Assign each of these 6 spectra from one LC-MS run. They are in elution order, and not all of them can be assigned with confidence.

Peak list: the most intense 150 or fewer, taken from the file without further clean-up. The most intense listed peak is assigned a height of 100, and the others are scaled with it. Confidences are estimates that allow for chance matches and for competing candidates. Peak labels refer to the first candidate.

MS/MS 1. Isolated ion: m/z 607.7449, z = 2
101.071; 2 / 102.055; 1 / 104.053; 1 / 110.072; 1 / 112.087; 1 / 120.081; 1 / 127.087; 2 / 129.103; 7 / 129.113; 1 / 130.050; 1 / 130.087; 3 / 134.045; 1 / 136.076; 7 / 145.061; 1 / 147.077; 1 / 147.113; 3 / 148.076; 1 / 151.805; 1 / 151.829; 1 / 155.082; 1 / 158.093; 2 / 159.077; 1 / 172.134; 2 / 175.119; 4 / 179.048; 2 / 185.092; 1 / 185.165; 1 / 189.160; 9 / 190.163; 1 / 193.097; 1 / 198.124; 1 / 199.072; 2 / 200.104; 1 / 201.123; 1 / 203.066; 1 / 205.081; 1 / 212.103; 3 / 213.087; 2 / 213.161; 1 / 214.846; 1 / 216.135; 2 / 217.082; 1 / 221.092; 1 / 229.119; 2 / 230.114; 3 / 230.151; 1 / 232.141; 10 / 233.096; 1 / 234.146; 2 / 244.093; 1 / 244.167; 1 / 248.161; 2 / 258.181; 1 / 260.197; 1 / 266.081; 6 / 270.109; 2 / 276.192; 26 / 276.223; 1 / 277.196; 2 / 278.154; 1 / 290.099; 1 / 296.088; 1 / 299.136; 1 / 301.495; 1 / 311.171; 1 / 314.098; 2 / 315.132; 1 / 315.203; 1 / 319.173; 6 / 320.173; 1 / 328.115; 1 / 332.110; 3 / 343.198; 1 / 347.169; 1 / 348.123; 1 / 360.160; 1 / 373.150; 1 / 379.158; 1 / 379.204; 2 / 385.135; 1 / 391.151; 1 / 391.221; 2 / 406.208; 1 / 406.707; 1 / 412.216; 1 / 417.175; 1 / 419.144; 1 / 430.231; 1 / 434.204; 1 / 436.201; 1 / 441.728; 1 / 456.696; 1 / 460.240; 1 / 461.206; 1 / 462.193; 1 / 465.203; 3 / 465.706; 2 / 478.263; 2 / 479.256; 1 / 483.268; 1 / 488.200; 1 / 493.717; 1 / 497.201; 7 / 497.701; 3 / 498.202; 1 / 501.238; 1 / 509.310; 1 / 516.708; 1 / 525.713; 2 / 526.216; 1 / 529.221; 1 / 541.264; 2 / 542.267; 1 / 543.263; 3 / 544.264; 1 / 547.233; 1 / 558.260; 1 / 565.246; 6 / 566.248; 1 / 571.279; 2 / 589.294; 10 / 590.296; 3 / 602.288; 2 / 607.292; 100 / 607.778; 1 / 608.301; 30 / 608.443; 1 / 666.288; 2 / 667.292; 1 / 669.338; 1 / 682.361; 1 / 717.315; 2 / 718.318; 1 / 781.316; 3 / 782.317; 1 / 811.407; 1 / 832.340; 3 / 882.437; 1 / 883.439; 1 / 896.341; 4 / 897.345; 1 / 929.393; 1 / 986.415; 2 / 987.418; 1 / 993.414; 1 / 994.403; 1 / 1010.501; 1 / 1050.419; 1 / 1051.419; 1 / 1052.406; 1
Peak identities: y1 +R 175.119 | y3 +NM[+15.9949] 436.201 | y4 +E 565.246 | y5 +T 666.288 | y6 +D 781.316 | y7 +D 896.341 | y8 +P 993.414 | y8 2+ 497.201 | y9 +G 1050.419 | y9 2+ 525.713 | b2 +YG 221.092 | y1-NH3 158.093 | y4-H2O 547.233 | y5-CH4SO 602.288 | y6-CH4SO 717.315 | y7-CH4SO 832.340 | y8-CH4SO 929.393 | y8-CH4SO 2+ 465.203 | y8-H2O 2+ 488.200 | y9-CH4SO 986.415 | y9-CH4SO 2+ 493.717 | y9-H2O 2+ 516.708 | a2 193.097 | int. GPD 270.109 | int. DDT-H2O 314.098 | int. PDD 328.115 | int. DDT 332.110 | int. GPDD 385.135 | imm(E) 102.055 | imm(M) 104.053 | imm(R-NH3) 112.087 | imm(R) 129.113 | imm(Y) 136.076 | y8-CH4SO 2+ M+1 465.706 | y8 2+ M+1 497.701 | y8 2+ M+2 498.202 | y9 2+ M+1 526.216 | y4 M+1 566.248 | y5 M+1 667.292 | y6-CH4SO M+1 718.318 | y6 M+1 782.317 | y7 M+1 897.345 | y9-CH4SO M+1 987.418 | y9 M+1 1051.419
Ranking:
1. YGPDDTENM[+15.9949]R via the M+1 peak | 99%
Modified residues: oxidation on M9
Calculated mass: 1212.4717 Da
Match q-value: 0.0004
Stretches of unproven order: N8-M9

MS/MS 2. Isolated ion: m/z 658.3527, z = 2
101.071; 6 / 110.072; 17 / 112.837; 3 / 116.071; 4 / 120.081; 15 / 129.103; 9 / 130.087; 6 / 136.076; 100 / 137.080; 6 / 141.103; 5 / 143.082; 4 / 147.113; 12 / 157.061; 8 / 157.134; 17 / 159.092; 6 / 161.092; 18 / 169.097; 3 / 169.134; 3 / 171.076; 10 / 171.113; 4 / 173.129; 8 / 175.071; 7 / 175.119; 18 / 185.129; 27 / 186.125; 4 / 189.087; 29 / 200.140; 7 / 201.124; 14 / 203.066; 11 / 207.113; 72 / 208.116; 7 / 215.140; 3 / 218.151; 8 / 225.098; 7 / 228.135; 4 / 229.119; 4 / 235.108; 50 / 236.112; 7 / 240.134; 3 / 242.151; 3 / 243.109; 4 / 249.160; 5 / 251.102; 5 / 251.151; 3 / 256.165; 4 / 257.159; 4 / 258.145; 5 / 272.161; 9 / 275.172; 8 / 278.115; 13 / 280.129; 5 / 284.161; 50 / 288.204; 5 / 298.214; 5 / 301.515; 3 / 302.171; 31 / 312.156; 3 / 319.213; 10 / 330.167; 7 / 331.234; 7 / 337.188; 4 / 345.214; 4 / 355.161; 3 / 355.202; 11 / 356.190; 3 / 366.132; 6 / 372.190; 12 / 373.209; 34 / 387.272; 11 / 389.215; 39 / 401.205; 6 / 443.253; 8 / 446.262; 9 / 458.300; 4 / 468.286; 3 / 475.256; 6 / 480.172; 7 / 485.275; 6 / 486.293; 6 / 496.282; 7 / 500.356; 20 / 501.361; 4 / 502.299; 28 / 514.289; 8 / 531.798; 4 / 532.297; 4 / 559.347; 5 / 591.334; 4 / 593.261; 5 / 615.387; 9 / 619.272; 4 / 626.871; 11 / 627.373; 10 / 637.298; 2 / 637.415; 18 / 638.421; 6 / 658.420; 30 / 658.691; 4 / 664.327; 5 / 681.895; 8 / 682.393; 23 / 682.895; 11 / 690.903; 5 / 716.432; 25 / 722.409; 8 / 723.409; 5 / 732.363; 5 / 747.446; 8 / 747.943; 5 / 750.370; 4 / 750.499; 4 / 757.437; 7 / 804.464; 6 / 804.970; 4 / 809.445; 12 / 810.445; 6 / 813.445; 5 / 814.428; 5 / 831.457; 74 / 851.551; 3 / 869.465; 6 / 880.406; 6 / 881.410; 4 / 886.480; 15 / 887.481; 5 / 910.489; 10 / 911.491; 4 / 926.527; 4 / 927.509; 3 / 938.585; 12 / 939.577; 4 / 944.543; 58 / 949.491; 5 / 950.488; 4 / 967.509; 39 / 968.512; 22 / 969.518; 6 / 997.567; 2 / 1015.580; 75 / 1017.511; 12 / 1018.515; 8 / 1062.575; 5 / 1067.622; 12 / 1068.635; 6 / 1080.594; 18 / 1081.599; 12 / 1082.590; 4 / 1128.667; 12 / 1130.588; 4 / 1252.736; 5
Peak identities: y1 +K 147.113 | y2 +A 218.151 | y3 +I 331.234 | y4 +D 446.262 | y5 +L 559.347 | y6 +Y 722.409 | y7 +S 809.445 | y8 +T 910.489 | y9 +G 967.509 | y10 +L 1080.594 | b2 +AY 235.108 | y1-H2O 129.103 | y1-NH3 130.087 | y2-H2O 200.140 | y2-NH3 201.124 | y9-H2O 2+ 475.256 | y10-H2O 1062.575 | y10-H2O 2+ 531.798 | a2 207.113 | int. LGT 272.161 | imm(Y) 136.076 | imm(Y) M+1 137.080 | a2 M+1 208.116 | b2 M+1 236.112 | y10-H2O 2+ M+1 532.297 | y6 M+1 723.409 | y7 M+1 810.445 | y8 M+1 911.491 | y9 M+1 968.512 | y9 M+2 969.518 | y10 M+1 1081.599
Ranking:
1. AYLGTSYLDIAK via the M+1 peak | 99%
Modified residues: none
Calculated mass: 1313.6867 Da
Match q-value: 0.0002
From protein: Integrator complex subunit 6 like (INTS6L, E1BZM3)
Position in protein: 18-29
Organism: Gallus gallus
Stretches of unproven order: A1-Y2

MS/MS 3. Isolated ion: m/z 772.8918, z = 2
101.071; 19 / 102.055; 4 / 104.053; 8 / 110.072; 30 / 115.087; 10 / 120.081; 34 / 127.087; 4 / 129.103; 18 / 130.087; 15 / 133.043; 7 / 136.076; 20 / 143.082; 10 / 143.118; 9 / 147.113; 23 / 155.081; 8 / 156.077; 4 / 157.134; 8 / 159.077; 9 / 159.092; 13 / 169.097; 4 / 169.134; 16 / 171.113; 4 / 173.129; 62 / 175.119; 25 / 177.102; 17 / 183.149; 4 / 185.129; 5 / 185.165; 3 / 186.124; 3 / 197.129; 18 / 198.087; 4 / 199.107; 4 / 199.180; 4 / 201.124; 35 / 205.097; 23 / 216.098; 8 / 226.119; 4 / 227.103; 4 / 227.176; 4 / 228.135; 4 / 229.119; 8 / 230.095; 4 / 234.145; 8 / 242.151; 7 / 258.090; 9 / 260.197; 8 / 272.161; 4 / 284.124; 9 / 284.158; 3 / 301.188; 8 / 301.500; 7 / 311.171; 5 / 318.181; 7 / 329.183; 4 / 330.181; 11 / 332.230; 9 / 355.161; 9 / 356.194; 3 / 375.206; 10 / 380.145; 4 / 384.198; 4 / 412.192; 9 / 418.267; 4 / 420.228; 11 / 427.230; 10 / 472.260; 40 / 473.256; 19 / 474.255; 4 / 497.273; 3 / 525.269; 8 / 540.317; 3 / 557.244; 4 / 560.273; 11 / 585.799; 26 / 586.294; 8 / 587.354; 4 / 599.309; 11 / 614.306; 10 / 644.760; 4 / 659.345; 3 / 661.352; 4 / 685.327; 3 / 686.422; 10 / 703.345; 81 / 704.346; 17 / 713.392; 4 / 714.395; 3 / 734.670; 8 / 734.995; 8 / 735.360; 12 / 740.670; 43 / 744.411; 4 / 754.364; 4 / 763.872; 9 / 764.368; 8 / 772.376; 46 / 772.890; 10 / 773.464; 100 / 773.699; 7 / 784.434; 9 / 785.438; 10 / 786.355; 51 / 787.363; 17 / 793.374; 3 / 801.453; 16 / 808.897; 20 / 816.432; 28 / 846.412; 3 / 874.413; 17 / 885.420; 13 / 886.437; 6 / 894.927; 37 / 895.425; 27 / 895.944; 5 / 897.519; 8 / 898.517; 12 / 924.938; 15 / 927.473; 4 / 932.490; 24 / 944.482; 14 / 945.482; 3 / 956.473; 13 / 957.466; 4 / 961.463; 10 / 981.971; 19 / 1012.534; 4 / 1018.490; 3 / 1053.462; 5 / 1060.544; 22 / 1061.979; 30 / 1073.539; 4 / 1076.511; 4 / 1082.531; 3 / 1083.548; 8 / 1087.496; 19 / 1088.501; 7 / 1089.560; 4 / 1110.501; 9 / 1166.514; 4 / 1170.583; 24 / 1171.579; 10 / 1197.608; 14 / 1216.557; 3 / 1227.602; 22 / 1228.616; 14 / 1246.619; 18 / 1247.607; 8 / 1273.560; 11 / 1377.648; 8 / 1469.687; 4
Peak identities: y1 +K 147.113 | y2 +L 260.197 | y3 +C[+57.0215] 420.228 | y5 +PE[+57.0215] 703.345 | y6 +L 816.432 | y7 +Q 944.482 | y8 +E 1073.539 | y9 +P 1170.583 | y9 2+ 585.799 | y10 +G 1227.602 | y10 2+ 614.306 | b2 +GF 205.097 | b3 +L 318.181 | b4 +G 375.206 | b5 +P 472.260 | y1-H2O 129.103 | y1-NH3 130.087 | a2 177.102 | prec 2+ 772.890 | int. GPE 284.124 | int. PEQ 355.161 | int. QLPE[+57.0215] 525.269 | imm(Q) 101.071 | imm(E) 102.055 | imm(F) 120.081 | imm(C(cam)) 133.043 | y5 M+1 704.346 | y7 M+1 945.482 | y9 M+1 1171.579 | y10 M+1 1228.616
Ranking:
1. GFLGPEQLPE[+57.0215]C[+57.0215]LK | 75%

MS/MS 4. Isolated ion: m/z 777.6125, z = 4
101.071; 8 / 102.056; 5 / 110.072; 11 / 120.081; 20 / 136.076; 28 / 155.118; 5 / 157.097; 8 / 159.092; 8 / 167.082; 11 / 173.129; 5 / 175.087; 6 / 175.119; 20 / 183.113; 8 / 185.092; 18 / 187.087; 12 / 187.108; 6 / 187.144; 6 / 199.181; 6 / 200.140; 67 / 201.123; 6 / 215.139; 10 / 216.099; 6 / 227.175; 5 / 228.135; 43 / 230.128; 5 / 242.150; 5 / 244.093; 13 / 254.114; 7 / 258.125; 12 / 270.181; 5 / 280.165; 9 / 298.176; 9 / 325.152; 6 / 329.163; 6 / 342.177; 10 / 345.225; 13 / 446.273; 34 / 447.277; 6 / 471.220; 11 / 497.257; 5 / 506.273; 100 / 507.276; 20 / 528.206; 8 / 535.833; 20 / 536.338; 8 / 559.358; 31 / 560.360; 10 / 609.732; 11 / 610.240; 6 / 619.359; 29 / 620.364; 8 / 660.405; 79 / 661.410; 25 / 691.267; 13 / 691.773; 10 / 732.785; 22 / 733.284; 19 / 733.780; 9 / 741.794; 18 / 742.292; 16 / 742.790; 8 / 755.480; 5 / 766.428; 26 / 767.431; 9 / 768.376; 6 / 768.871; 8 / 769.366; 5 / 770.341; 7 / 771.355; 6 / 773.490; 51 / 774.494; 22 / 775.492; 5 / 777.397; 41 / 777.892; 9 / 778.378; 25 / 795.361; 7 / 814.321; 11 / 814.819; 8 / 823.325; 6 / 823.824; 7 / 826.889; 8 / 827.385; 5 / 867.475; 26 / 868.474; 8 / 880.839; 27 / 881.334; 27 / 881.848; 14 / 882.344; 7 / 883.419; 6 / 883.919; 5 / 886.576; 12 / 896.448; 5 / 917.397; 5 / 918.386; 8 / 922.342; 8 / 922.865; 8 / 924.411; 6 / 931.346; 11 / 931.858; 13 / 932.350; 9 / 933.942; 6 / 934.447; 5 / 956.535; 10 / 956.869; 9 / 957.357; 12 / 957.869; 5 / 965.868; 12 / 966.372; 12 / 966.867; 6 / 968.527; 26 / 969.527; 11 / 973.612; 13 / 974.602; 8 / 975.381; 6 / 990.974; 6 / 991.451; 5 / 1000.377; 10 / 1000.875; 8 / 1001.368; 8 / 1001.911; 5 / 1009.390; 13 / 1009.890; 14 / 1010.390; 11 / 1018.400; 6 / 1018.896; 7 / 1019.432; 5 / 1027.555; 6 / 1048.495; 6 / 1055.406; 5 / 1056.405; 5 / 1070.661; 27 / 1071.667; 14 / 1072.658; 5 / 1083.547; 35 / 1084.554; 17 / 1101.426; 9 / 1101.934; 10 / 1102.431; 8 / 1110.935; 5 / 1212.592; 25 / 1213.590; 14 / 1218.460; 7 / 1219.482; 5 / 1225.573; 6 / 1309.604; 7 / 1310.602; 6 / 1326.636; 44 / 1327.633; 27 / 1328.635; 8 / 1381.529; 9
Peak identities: y1 +R 175.119 | y3 +AV 345.225 | y4 +T 446.273 | y5 +L 559.358 | y6 +T 660.405 | y7 +L 773.490 | y8 +I 886.576 | y9 +S 973.612 | y10 +P 1070.661 | y10 2+ 535.833 | b8 1055.406 | b8 2+ 528.206 | b9 +Y 1218.460 | b9 2+ 609.732 | b10 +Y 1381.529 | b10 2+ 691.267 | b11 2+ +T 741.794 | b12 2+ +Y 823.325 | b13 2+ +D 880.839 | b16 2+ +TSS 1018.400 | y7-H2O 755.480 | b11-H2O 2+ 732.785 | b12-H2O 2+ 814.321 | b15-H2O 2+ 965.868 | b16-H2O 2+ 1009.390 | b18-H2O 2+ 1101.426 | int. SP-CO 157.097 | int. SP-H2O 167.082 | int. SI-CO 173.129 | int. SI-H2O 183.113 | int. SP 185.092 | int. LT-CO 187.144 | int. IL-CO 199.181 | int. SI 201.123 | int. LT 215.139 | int. IL 227.175 | int. PSI-H2O 280.165 | int. PSI 298.176 | imm(Q) 101.071 | imm(E) 102.056 | imm(H) 110.072 | imm(F) 120.081 | imm(Y) 136.076 | y4 M+1 447.277 | y10 2+ M+1 536.338 | y5 M+1 560.360 | y6 M+1 661.410 | b10 2+ M+1 691.773 | b11-H2O 2+ M+1 733.284 | b11-H2O 2+ M+2 733.780 | b11 2+ M+1 742.292 | b11 2+ M+2 742.790 | y7 M+1 774.494 | y7 M+2 775.492 | b12-H2O 2+ M+1 814.819 | b12 2+ M+1 823.824 | b13 2+ M+1 881.334 | b15-H2O 2+ M+1 966.372 | b15-H2O 2+ M+2 966.867 | b16-H2O 2+ M+1 1009.890 | b16-H2O 2+ M+2 1010.390 | b16 2+ M+1 1018.896 | b8 M+1 1056.405 | y10 M+1 1071.667 | b18-H2O 2+ M+1 1101.934 | b18-H2O 2+ M+2 1102.431
Ranking:
1. SC[+57.0215]HQFEHEYYTYDTSSPSILTLTAVR via the M+2 peak | 99%
Modified residues: carbamidomethylation on C2
Calculated mass: 3104.4186 Da
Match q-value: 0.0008
From protein: Prealbumin-like fold domain-containing protein (PM5, A0A8V0ZFY8)
Position in protein: 629-654
Organism: Gallus gallus
Stretches of unproven order: S1-E8, T14-S16, A24-V25

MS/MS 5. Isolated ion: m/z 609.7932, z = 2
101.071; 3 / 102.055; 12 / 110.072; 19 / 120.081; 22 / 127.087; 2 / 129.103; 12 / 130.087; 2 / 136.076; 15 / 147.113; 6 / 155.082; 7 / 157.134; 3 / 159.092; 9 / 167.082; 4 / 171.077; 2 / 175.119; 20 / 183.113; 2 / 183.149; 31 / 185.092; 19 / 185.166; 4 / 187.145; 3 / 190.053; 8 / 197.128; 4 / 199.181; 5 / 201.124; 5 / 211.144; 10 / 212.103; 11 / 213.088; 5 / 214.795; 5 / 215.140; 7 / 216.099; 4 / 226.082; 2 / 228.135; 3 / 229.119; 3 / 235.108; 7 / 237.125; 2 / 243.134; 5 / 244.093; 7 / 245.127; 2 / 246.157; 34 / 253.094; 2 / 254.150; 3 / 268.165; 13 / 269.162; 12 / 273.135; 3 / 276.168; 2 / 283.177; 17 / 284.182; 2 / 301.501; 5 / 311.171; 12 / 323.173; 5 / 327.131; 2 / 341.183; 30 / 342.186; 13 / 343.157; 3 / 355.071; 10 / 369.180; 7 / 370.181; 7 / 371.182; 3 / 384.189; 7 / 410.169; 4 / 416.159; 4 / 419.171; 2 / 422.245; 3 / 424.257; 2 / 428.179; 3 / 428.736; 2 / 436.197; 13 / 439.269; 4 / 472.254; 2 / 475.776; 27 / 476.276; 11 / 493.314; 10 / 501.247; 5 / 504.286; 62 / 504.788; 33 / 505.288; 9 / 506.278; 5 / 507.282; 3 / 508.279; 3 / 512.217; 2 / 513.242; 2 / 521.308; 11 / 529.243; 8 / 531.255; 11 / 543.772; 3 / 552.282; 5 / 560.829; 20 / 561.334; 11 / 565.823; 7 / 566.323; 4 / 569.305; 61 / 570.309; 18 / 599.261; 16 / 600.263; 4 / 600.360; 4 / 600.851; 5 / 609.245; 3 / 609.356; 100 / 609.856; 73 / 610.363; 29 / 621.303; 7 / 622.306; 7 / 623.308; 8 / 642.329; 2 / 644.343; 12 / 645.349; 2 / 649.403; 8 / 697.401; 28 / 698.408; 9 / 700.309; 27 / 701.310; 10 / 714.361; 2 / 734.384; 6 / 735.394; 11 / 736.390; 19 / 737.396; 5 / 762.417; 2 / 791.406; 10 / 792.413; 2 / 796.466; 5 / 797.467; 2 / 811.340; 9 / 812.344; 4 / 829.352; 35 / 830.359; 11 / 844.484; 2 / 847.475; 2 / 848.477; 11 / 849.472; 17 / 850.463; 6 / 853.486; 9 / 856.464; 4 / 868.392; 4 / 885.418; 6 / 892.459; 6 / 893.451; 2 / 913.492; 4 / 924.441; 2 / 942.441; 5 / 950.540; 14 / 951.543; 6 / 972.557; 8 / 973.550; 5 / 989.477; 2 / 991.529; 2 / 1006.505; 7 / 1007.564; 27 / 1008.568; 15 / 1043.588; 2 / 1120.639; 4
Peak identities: y2 +HL 269.162 | y3 +D 384.189 | y4 +F 531.255 | y5 +L 644.343 | y6 +F 791.406 | y7 +T 892.459 | y8 +N 1006.505 | y9 2+ +P 552.282 | b2 +DP 213.088 | b3 +N 327.131 | b4 +T 428.179 | y4-H2O 513.242 | y8-NH3 989.477 | y9-NH3 2+ 543.772 | b4-H2O 410.169 | a2 185.092 | imm(H) 110.072 | imm(F) 120.081 | y5 M+1 645.349 | y6 M+1 792.413
Ranking:
1. DPNTFLFDHL | 90%
Modified residues: none
Calculated mass: 1217.5717 Da
Precursor error: +0.1 ppm
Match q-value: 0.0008
From protein: Eukaryotic translation initiation factor 3 subunit M (EIF3M, Q5ZJ64)
Position in protein: 214-223
Organism: Gallus gallus
Termini: one end was not made by the enzyme
Stretches of unproven order: H9-L10

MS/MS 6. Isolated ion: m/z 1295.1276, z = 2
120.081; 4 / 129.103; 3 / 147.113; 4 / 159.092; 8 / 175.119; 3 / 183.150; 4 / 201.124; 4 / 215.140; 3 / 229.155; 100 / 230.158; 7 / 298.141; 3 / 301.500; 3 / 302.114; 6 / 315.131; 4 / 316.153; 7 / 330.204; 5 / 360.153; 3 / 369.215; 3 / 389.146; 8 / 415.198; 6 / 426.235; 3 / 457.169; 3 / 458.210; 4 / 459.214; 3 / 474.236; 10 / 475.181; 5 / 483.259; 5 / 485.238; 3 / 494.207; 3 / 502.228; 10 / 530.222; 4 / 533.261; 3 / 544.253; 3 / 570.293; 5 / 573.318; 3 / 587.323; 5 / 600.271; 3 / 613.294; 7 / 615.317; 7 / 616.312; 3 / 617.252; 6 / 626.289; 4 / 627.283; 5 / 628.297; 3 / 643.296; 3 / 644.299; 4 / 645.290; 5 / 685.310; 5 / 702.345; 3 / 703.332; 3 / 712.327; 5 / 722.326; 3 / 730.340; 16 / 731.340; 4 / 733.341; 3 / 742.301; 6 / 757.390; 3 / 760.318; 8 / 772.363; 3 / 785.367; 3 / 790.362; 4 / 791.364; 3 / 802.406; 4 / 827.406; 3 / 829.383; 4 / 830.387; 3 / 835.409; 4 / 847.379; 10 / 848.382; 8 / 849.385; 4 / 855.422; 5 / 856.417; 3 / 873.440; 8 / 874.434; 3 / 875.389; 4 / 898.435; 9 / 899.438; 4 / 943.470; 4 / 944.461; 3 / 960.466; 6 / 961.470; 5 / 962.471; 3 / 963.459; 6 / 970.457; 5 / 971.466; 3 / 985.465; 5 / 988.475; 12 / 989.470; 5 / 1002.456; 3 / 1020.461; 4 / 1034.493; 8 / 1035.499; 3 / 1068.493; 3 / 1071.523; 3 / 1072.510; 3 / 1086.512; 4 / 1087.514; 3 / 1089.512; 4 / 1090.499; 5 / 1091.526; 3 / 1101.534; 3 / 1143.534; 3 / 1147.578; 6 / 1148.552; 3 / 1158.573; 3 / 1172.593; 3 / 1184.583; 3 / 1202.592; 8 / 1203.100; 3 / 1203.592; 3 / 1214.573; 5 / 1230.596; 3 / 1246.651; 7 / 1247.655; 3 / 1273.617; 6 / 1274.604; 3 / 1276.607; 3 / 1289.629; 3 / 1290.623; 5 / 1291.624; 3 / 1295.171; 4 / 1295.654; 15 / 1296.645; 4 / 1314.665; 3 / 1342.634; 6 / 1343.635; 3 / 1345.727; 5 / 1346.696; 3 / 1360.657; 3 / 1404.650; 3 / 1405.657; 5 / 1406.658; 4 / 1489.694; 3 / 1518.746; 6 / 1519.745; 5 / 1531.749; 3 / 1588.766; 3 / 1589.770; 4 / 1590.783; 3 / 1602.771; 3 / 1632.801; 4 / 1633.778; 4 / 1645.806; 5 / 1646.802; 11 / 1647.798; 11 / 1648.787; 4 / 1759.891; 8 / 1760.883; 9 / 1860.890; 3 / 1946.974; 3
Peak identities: y1 +K 147.113 | y4 +EEQ 533.261 | y6 +AE 733.341 | y7 +G 790.362 | y8 +G 847.379 | y9 +L 960.466 | y10 +E 1089.512 | y11 +L 1202.592 | y12 +S 1289.629 | y13 +D 1404.650 | y15 +AL 1588.766 | y16 +G 1645.806 | b6 483.259 | b7 +C[+57.0215] 643.296 | b9 +SV 829.383 | y1-H2O 129.103 | y5-H2O 644.299 | y7-H2O 772.363 | y11-H2O 1184.583 | y7 M+1 791.364 | b9 M+1 830.387 | y8 M+1 848.382 | y8 M+2 849.385 | y9 M+1 961.470 | y9 M+2 962.471 | y11 M+1 1203.592 | y12 M+1 1290.623 | y12 M+2 1291.624 | y13 M+1 1405.657 | y13 M+2 1406.658 | y15 M+1 1589.770 | y15 M+2 1590.783 | y16 M+1 1646.802 | y16 M+2 1647.798
Ranking:
1. GGAPSLC[+57.0215]SVLGALDSLELGGAEEEQK via the M+2 peak | 90%
Modified residues: carbamidomethylation on C7
Calculated mass: 2586.2483 Da
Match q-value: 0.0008
From protein: SKI2 subunit of superkiller complex (SKIV2L, A0A8V0ZZI7)
Position in protein: 187-212
Organism: Gallus gallus
Stretches of unproven order: G1-L6, S8-V9, A12-L13, A21-E22, E23-Q25

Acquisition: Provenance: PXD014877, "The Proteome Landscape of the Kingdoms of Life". Recorded for this sample: organism: Gallus gallus; fraction: high-pH fraction 7. Proteins were cut into peptides with trypsin. Setup: Q Exactive, HCD.